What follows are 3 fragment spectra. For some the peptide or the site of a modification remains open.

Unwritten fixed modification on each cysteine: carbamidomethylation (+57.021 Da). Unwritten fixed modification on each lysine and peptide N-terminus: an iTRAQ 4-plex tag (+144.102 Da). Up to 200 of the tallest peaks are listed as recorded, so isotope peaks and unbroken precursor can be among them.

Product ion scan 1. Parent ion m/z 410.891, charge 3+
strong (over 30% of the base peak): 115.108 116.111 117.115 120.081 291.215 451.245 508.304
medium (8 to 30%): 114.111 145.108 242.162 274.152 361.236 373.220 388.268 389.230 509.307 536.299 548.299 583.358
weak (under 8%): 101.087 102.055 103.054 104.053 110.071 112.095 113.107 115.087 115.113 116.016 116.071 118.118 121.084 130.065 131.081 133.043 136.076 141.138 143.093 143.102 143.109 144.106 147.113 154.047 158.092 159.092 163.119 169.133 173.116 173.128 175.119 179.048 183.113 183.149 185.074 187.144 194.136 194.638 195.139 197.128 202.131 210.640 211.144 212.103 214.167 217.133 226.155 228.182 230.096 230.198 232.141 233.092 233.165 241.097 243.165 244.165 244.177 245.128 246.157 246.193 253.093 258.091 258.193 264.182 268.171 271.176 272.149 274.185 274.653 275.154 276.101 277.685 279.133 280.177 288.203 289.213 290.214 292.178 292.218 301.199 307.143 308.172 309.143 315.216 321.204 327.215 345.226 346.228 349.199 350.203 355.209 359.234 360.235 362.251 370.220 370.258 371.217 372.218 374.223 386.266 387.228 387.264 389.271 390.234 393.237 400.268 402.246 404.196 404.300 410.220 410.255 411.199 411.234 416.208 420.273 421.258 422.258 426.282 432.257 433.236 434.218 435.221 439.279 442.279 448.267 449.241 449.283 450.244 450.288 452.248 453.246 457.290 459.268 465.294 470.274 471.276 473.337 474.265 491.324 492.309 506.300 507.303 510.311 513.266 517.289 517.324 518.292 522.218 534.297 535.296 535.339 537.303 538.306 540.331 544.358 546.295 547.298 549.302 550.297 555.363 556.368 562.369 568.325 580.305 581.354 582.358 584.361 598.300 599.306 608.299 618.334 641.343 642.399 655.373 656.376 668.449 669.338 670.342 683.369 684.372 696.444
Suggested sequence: unassigned

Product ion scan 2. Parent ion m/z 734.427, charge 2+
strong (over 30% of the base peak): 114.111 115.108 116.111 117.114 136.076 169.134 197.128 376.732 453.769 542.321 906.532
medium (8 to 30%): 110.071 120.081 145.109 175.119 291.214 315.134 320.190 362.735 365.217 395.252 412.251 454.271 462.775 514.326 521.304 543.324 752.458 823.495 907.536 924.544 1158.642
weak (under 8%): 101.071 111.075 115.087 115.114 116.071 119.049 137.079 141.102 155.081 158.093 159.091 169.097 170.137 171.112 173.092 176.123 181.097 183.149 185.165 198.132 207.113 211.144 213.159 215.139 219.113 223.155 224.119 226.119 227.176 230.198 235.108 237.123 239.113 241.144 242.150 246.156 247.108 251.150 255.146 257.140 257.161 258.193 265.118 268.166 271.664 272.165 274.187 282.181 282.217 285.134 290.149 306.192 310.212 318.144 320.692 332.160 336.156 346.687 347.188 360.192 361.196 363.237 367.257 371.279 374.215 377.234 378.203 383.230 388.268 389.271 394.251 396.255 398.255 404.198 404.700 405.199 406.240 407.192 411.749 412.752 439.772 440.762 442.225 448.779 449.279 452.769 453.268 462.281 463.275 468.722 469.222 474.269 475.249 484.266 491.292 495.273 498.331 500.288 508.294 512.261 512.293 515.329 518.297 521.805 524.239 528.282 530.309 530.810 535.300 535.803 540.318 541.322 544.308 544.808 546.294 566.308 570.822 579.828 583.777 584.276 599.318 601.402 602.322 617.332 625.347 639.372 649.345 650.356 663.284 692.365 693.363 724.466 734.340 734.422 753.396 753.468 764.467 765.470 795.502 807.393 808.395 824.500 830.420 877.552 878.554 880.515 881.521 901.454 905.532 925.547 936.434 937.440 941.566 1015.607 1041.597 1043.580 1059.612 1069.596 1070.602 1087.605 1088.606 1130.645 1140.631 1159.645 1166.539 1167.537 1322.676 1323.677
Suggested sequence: none found

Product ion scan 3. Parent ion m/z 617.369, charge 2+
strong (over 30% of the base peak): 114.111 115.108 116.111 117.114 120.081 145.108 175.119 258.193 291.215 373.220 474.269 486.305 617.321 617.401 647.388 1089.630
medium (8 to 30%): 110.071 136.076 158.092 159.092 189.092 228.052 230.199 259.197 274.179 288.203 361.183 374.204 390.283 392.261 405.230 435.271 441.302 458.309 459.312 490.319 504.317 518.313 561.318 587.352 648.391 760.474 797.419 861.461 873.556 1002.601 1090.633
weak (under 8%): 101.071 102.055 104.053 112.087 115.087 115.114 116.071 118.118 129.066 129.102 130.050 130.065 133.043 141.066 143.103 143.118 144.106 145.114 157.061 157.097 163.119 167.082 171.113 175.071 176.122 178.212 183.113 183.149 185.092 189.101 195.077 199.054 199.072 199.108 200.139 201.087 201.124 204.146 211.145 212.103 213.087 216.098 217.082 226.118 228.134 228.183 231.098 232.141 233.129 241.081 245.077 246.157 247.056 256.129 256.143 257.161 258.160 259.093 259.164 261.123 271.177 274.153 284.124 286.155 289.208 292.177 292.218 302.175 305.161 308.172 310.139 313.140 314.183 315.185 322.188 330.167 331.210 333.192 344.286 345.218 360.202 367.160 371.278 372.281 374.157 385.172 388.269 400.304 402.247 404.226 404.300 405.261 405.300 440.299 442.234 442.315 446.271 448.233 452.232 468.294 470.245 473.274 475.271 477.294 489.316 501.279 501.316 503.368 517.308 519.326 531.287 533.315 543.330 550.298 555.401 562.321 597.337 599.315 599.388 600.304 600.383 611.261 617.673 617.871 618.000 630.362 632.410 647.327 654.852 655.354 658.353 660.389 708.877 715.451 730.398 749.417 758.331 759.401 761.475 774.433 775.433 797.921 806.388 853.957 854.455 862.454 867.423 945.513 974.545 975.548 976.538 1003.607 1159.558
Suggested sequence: SELIPYLVR
Chance of being right: 45%
Other contenders: SEILENIK, probability 20%
Peak assignments, assuming the first: y1 (175.119), y5 (647.388), y6 (760.474), y7 (873.556), y8 (1002.601), b1 (232.141), b2 (361.183), b3 (474.269), b4 (587.352), y1-NH3 (158.092), y2-NH3 (257.161), y4-NH3 (533.315), y5-NH3 (630.362), a1 (204.146), a2 (333.192), a3 (446.271), internal PYLV (473.274), immonium E (102.055), immonium R-NH3 (112.087), immonium Y (136.076), tag ion (145.108), tag reporter (114.111), tag reporter (115.108), tag reporter (115.114), tag reporter (116.111), tag reporter (117.114), tag reporter 13C (118.118), y1 13C (176.122), b3 13C (475.271), y5 13C (648.391), y6 13C (761.475), y8 13C (1003.607)

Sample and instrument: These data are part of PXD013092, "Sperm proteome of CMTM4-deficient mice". Organism(s): Mus musculus. Recorded for this sample: material: sperm; itraq mix: Cmtm4 knockout and wild type. Digested with trypsin. MS/MS acquired on Q Exactive.